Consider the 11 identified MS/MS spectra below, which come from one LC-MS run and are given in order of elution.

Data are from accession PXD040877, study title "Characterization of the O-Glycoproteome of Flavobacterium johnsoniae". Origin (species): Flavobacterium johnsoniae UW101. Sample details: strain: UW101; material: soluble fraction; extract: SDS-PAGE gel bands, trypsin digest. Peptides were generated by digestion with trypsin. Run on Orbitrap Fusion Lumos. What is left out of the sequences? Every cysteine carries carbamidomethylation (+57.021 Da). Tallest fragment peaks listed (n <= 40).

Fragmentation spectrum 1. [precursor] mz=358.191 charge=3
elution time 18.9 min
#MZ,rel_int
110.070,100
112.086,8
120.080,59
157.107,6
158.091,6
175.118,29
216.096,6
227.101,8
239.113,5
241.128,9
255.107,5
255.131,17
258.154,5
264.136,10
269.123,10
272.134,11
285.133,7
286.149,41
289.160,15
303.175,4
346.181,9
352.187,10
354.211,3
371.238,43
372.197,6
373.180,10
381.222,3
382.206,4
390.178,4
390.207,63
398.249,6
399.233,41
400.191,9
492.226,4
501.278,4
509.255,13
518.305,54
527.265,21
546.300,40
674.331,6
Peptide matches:
- REIFHTNR (prob. 99%)
Calculated monoisotopic mass: 1071.5574 Da
From protein: 1-deoxy-D-xylulose-5-phosphate synthase (dxs, A5FJQ7)
Location: 87-94
Fragment ions: 110.070 -> immonium H, 112.086 -> immonium R-NH3, 120.080 -> immonium F, 157.107 -> y1-H2O, 158.091 -> y1-NH3, 175.118 -> y1, 216.096 -> internal-TN, 239.113 -> internal-HT, 255.131 -> y4-H2O++, 258.154 -> a2, 264.136 -> y4++, 269.123 -> b2-NH3, 272.134 -> y2-NH3, 285.133 -> internal-FH, 286.149 -> b2, 289.160 -> y2, 352.187 -> precursor-H2O+++, 371.238 -> a3, 372.197 -> y3-H2O, 373.180 -> y3-NH3, 381.222 -> b3-H2O, 382.206 -> b3-NH3, 390.207 -> y3, 399.233 -> b3, 509.255 -> y4-H2O, 518.305 -> a4, 527.265 -> y4, 546.300 -> b4, 674.331 -> y5

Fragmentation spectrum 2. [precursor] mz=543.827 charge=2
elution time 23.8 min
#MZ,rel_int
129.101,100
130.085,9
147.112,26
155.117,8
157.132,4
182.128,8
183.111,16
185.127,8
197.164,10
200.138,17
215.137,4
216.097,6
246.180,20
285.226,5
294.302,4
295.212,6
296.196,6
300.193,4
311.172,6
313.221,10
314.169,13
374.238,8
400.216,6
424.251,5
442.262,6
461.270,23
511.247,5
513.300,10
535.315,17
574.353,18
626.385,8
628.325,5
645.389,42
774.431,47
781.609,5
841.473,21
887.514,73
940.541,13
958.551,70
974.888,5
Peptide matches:
- KALEALSQVK (prob. 99%)
Calculated monoisotopic mass: 1085.6445 Da
From protein: Alpha-2-macroglobulin domain protein (Fjoh_0415, A5FMW7)
Location: 1298-1307
Fragment ions: 129.101 -> y1-H2O, 130.085 -> y1-NH3, 147.112 -> y1, 157.132 -> internal-AL-CO, 182.128 -> b2-H2O, 183.111 -> b2-NH3, 185.127 -> internal-AL, 200.138 -> b2, 216.097 -> internal-SQ, 246.180 -> y2, 285.226 -> a3, 295.212 -> b3-H2O, 296.196 -> b3-NH3, 313.221 -> b3, 314.169 -> internal-ALE, 374.238 -> y3, 400.216 -> internal-ALSQ, 424.251 -> b4-H2O, 442.262 -> b4, 461.270 -> y4, 513.300 -> b5, 535.315 -> precursor-NH3++, 574.353 -> y5, 626.385 -> b6, 645.389 -> y6, 774.431 -> y7, 841.473 -> b8, 887.514 -> y8, 940.541 -> b9, 958.551 -> y9

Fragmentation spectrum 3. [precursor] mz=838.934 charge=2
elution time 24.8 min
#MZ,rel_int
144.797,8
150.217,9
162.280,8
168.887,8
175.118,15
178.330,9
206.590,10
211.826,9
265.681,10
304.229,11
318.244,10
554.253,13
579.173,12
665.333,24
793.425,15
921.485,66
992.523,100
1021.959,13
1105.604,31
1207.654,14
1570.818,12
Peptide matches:
- IENNTIAGAKFSANAR (prob. 90%)
Calculated monoisotopic mass: 1675.8642 Da
From protein: 4Fe-4S ferredoxin, iron-sulfur binding domain protein (Fjoh_1635, A5FJF2)
Location: 120-135
Fragment ions: 175.118 -> y1, 554.253 -> b5-H2O, 665.333 -> y6, 793.425 -> y7, 921.485 -> y9, 992.523 -> y10, 1105.604 -> y11

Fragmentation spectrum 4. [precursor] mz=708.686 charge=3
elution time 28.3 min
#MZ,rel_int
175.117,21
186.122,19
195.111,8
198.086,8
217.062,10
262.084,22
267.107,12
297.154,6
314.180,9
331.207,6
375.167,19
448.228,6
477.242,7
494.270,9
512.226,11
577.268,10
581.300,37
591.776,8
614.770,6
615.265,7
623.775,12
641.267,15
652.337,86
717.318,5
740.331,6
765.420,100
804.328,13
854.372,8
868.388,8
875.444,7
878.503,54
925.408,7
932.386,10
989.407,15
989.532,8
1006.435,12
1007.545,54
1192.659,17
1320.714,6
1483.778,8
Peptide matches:
- M[Oxidation]NIHEYQGKEILASYGVR (prob. 99%)
Calculated monoisotopic mass: 2123.0470 Da
From protein: Succinate--CoA ligase [ADP-forming] subunit beta (sucC, A5FHX8)
Location: 1-18
Fragment ions: 175.117 -> y1, 186.122 -> internal-GK, 198.086 -> b2-CH4SO, 262.084 -> b2, 267.107 -> internal-HE, 314.180 -> y3-NH3, 331.207 -> y3, 375.167 -> b3, 448.228 -> b4-CH4SO, 477.242 -> y4-NH3, 494.270 -> y4, 512.226 -> b4, 577.268 -> b5-CH4SO, 581.300 -> y5, 614.770 -> b10-H2O++, 615.265 -> b10-NH3++, 623.775 -> b10++, 641.267 -> b5, 652.337 -> y6, 740.331 -> b6-CH4SO, 765.420 -> y7, 804.328 -> b6, 868.388 -> b7-CH4SO, 875.444 -> y15++, 878.503 -> y8, 925.408 -> b8-CH4SO, 932.386 -> b7, 989.407 -> b8, 989.532 -> y9-H2O, 1007.545 -> y9, 1192.659 -> y11, 1320.714 -> y12, 1483.778 -> y13

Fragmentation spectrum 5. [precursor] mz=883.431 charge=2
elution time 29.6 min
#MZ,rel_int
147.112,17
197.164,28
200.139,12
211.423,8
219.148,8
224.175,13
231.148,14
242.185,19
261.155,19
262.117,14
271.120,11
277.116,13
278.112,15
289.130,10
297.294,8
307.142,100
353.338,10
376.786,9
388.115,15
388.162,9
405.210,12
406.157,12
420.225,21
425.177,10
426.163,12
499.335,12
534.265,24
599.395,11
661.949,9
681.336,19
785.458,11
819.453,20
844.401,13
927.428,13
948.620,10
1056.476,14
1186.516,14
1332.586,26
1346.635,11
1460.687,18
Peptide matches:
- KIKFEEM[Oxidation]YFNLCK (prob. 99%)
Calculated monoisotopic mass: 1764.8579 Da
Fragment ions: 147.112 -> y1, 224.175 -> b2-H2O, 242.185 -> b2, 289.130 -> y2-H2O, 307.142 -> y2, 388.162 -> internal-NLC, 405.210 -> internal-KFE, 406.157 -> internal-FEE, 420.225 -> y3, 425.177 -> internal-YFN, 499.335 -> b4-H2O, 534.265 -> y4, 681.336 -> y5, 844.401 -> y6, 1056.476 -> y8-CH4SO, 1332.586 -> y10-CH4SO, 1346.635 -> b10, 1460.687 -> y11-CH4SO

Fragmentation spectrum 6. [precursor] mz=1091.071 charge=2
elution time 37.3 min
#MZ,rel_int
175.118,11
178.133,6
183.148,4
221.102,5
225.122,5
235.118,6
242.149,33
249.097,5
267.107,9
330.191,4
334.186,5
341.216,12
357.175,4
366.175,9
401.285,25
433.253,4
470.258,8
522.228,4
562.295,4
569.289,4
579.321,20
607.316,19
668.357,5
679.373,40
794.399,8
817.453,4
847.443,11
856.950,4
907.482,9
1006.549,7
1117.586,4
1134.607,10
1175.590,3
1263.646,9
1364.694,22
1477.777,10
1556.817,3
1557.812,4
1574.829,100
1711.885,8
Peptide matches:
- IQVEHPITEQVIDYDLIR (prob. 99%)
Calculated monoisotopic mass: 2180.1477 Da
From protein: Biotin carboxylase (Fjoh_0644, A5FM87)
Location: 293-310
Fragment ions: 175.118 -> y1, 225.122 -> b2-NH3, 235.118 -> internal-HP, 242.149 -> b2, 249.097 -> internal-EH-H2O, 267.107 -> internal-EH, 341.216 -> b3, 357.175 -> internal-QVE, 366.175 -> internal-VEH, 401.285 -> y3, 470.258 -> b4, 569.289 -> internal-PITEQ, 579.321 -> a5, 607.316 -> b5, 668.357 -> internal-PITEQV, 679.373 -> y5, 794.399 -> y6, 817.453 -> b7, 847.443 -> y14-H2O++, 907.482 -> y7, 1006.549 -> y8, 1117.586 -> y9-NH3, 1134.607 -> y9, 1175.590 -> b10, 1263.646 -> y10, 1364.694 -> y11, 1477.777 -> y12, 1556.817 -> y13-H2O, 1557.812 -> y13-NH3, 1574.829 -> y13, 1711.885 -> y14

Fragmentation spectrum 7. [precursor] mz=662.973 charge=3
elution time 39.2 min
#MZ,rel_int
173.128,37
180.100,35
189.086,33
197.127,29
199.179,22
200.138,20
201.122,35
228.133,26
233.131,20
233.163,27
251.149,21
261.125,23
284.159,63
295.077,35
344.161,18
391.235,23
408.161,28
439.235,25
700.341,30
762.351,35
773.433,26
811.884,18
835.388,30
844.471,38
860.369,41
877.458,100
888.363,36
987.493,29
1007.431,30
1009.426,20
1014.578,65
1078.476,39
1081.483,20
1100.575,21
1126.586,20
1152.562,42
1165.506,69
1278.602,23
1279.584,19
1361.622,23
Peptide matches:
- STLLM[Oxidation]M[Oxidation]ISAFCGHDLMK (prob. 99%)
Calculated monoisotopic mass: 1985.9083 Da
From protein: S-adenosylmethionine:tRNA ribosyltransferase-isomerase (queA, A5FMM5)
Location: 310-326
Fragment ions: 189.086 -> b2, 261.125 -> y2-NH3, 284.159 -> b3-H2O, 391.235 -> y3, 408.161 -> internal-LM[Oxidation]M[Oxidation], 700.341 -> y6, 860.369 -> y7, 1007.431 -> y8, 1078.476 -> y9, 1165.506 -> y10, 1361.622 -> y12-CH4SO

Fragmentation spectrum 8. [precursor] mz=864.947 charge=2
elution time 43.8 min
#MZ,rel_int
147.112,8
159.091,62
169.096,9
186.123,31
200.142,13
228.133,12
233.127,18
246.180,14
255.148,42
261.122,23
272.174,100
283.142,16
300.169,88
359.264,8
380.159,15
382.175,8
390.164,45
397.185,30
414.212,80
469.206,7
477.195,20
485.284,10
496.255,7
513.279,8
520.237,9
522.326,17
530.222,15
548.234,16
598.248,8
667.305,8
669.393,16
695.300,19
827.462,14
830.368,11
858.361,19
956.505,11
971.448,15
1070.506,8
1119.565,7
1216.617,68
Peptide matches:
- WLNVPYESAFYLVK (prob. 99%)
Calculated monoisotopic mass: 1727.8923 Da
From protein: Pyridoxal-dependent decarboxylase (Fjoh_1514, A5FJS8)
Location: 296-309
Fragment ions: 147.112 -> y1, 159.091 -> immonium W, 228.133 -> internal-LN, 233.127 -> internal-PY-CO, 246.180 -> y2, 261.122 -> internal-PY, 272.174 -> a2, 300.169 -> b2, 359.264 -> y3, 382.175 -> internal-AFY, 390.164 -> internal-PYE, 397.185 -> b3-NH3, 414.212 -> b3, 469.206 -> internal-SAFY, 477.195 -> internal-PYES, 485.284 -> a4, 496.255 -> b4-NH3, 513.279 -> b4, 522.326 -> y4, 548.234 -> internal-PYESA, 669.393 -> y5, 695.300 -> internal-PYESAF, 827.462 -> y7, 956.505 -> y8, 971.448 -> b8-H2O, 1119.565 -> y9, 1216.617 -> y10

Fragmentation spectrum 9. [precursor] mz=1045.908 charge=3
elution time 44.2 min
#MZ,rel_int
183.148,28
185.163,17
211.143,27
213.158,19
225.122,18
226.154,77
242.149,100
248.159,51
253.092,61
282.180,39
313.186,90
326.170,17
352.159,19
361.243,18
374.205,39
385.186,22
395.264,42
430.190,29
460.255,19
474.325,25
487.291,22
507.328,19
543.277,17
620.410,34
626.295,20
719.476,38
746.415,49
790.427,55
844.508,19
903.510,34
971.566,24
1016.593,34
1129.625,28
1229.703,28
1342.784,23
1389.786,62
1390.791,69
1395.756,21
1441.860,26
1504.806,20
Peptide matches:
- IQAFMANPKPLAIVHDPLYIISNDLLTK (prob. 90%)
Calculated monoisotopic mass: 3134.7202 Da
From protein: Dipeptidyl-peptidase (Fjoh_0416, A5FMW8)
Location: 499-526
Fragment ions: 225.122 -> b2-NH3, 242.149 -> b2, 248.159 -> y2, 282.180 -> internal-PLA, 313.186 -> b3, 326.170 -> internal-DPL, 352.159 -> internal-VHD, 361.243 -> y3, 374.205 -> internal-PLY, 395.264 -> internal-PLAI, 430.190 -> internal-ISND, 460.255 -> b4, 474.325 -> y4, 487.291 -> internal-PLYI, 507.328 -> internal-PKPLA, 620.410 -> internal-PKPLAI, 790.427 -> y7, 903.510 -> y8, 1016.593 -> y9, 1389.786 -> y12, 1390.791 -> y12 13C, 1504.806 -> y13

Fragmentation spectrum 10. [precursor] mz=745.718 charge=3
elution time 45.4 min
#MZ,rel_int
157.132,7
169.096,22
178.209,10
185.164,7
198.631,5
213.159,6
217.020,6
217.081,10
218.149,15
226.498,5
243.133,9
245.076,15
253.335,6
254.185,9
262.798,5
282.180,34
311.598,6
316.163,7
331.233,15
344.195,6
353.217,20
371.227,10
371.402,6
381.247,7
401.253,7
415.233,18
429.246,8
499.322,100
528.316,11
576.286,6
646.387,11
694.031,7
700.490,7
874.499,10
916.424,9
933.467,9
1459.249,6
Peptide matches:
- DEAEKTELFNALEVFPAIAK (prob. 90%)
Calculated monoisotopic mass: 2234.1471 Da
From protein: ribonucleoside-diphosphate reductase (Fjoh_0522, A5FMM1)
Location: 122-141
Fragment ions: 169.096 -> internal-PA, 217.081 -> a2, 218.149 -> y2, 243.133 -> internal-EL, 245.076 -> b2, 282.180 -> internal-PAI, 316.163 -> internal-FPA, 331.233 -> y3, 344.195 -> internal-VFP, 353.217 -> internal-PAIA, 415.233 -> internal-VFPA, 429.246 -> internal-FPAI, 499.322 -> y5, 646.387 -> y6, 874.499 -> y8, 916.424 -> b8

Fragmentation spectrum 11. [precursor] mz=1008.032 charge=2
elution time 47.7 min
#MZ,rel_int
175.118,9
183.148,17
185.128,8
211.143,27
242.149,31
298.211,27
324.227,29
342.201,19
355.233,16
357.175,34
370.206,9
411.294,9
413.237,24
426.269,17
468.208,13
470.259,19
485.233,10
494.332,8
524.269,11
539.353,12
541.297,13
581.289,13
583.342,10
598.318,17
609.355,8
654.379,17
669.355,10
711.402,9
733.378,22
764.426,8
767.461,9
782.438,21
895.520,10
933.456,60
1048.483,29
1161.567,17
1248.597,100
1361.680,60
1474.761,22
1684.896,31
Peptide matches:
- AASTPLLISIDAEWGLAMR (prob. 99%)
Calculated monoisotopic mass: 2014.0557 Da
From protein: beta-N-acetylhexosaminidase (Fjoh_2118, A5FI29)
Location: 83-101
Fragment ions: 175.118 -> y1, 183.148 -> internal-PL-CO, 185.128 -> internal-LA, 211.143 -> internal-PL, 242.149 -> internal-GLA, 324.227 -> internal-PLL, 357.175 -> internal-ASTP, 541.297 -> b6, 581.289 -> y10++, 654.379 -> b7, 733.378 -> y6, 767.461 -> b8, 933.456 -> y8, 1048.483 -> y9, 1161.567 -> y10, 1248.597 -> y11, 1361.680 -> y12, 1474.761 -> y13, 1684.896 -> y15